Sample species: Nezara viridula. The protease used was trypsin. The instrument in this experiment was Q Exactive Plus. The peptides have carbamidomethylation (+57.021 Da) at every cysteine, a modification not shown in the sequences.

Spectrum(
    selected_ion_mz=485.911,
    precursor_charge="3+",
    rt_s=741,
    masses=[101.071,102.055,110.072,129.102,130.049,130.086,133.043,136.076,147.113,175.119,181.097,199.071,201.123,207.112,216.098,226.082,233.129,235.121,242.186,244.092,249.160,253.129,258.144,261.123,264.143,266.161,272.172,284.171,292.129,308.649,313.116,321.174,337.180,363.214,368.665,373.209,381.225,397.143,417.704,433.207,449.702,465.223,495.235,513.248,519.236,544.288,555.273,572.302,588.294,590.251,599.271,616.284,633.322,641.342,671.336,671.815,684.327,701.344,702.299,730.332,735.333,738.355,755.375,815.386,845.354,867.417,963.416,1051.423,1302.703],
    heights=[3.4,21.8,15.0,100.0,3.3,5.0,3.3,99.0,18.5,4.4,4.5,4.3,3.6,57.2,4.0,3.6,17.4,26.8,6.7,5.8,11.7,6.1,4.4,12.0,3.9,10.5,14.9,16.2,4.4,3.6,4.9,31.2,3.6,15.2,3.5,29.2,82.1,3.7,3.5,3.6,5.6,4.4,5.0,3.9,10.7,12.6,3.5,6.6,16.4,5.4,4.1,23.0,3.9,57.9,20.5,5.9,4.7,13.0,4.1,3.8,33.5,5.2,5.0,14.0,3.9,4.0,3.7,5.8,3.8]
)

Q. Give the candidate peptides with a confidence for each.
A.
* LKESNENPYPHK (secure)

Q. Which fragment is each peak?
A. 147.113 = y1 | 284.171 = y2 | 381.225 = y3 | 544.288 = y4 | 641.342 = y5 | 321.174 = y5^2 | 755.375 = y6 | 671.815 = y11^2 | 242.186 = b2 | 572.302 = b5 | 701.344 = b6 | 815.386 = b7 | 129.102 = y1-H2O | 130.086 = y1-NH3 | 266.161 = y2-H2O | 363.214 = y3-H2O | 738.355 = y6-NH3 | 555.273 = b5-NH3 | 684.327 = b6-NH3 | 216.098 = int(NE-CO) | 226.082 = int(NE-H2O) | 233.129 = int(PY-CO) | 235.121 = int(PH) | 244.092 = int(NE) | 258.144 = int(KE) | 261.123 = int(PY) | 495.235 = int(PYPH) | 102.055 = Imm-E | 110.072 = Imm-H | 136.076 = Imm-Y

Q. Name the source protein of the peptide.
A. Lysine--tRNA ligase (NEZAVI_LOCUS6027, A0A9P0H5M2), residues 89 to 100.

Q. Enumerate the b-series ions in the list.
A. b2, b5, b6 and b7.

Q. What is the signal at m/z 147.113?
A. The ion y1 gives the peak at m/z 147.113; it corresponds to the last residue (K), charge 1+.

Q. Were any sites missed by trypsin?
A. The missed-cleavage count is 1, with no cut after K2.